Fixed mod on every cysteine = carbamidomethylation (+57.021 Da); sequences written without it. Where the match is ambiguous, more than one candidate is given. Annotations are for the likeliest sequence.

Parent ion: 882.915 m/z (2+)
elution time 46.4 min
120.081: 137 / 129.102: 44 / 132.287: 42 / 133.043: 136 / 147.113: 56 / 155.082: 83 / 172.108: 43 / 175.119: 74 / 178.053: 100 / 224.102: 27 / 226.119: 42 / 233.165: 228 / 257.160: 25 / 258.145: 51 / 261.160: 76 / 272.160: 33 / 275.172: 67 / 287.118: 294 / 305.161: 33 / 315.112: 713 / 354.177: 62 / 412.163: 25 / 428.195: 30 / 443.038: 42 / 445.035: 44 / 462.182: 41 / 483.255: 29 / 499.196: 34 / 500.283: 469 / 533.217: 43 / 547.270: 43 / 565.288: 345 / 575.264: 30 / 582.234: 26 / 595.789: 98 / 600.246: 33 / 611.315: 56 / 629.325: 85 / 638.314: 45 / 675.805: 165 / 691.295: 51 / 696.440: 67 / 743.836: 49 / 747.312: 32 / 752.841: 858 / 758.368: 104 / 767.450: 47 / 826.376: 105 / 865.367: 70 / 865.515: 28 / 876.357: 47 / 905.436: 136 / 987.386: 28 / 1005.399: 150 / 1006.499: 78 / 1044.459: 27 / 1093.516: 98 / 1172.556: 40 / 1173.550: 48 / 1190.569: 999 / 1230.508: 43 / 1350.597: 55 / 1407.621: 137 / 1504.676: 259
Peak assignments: 120.081: imm F, 129.102: y1-H2O, 133.043: imm C(cam), 147.113: y1, 155.082: internal PG, 226.119: internal PQ, 233.165: a2, 257.160: y2-H2O, 258.145: y2-NH3, 261.160: b2, 275.172: y2, 315.112: internal PGC, 354.177: internal PQQ, 412.163: internal PGCP, 462.182: internal FPGC, 483.255: y4-NH3, 499.196: internal PGCPS, 500.283: y4, 547.270: a5, 575.264: b5, 595.789: y10²⁺, 600.246: internal PGCPST, 611.315: y5-H2O, 629.325: y5, 675.805: y11²⁺, 691.295: internal PSTFEE, 743.836: y13-H2O²⁺, 752.841: y13²⁺, 758.368: y6, 826.376: y14²⁺, 905.436: y7, 1093.516: y9, 1172.556: y10-H2O, 1173.550: y10-NH3, 1190.569: y10, 1350.597: y11, 1407.621: y12, 1504.676: y13
Call: IFPGCPSTFEEPQQK (0.99)
Modifications: only the fixed ones; Elemental formula: C79H117N19O25S; Intensity explained: 76%; Bond coverage: 12 of 14; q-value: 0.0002; Protein: Glycinin G3 (GY3, P11828); Position in protein: 103-117; Species: Glycine max

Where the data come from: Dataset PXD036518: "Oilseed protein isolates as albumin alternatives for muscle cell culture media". Experimental condition: organism: Glycine max; material: soybean protein isolate; extract: alkaline extraction, acid precipitation, soluble at pH 7.2, ultrafiltration 3 kDa. The digestion used trypsin. For these measurements the instrument was Orbitrap Exploris 480 and fragmentation was done by HCD.